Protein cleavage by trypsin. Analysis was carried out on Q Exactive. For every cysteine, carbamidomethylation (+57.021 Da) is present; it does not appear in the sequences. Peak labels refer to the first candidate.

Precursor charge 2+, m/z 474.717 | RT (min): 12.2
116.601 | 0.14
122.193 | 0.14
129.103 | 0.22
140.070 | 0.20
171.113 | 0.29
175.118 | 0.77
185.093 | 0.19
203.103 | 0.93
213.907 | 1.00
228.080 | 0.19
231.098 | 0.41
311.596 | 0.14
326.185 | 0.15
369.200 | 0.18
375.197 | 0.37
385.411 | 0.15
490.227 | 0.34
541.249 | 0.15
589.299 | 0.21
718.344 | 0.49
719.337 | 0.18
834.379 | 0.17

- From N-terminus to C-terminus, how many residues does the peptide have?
  It has 8 residues.

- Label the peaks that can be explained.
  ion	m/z
y1 +R	175.12
y3 +AE	375.20
y4 +D	490.23
y5 +V	589.30
y6 +E	718.34
b2 +TE	231.10
a2	203.10

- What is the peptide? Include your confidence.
  TEEVDAER
Assignment confidence: 0.99

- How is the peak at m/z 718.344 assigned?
  The annotation at m/z 718.344 is y6, which stands for the last 6 residues (EVDAER), charge 1+.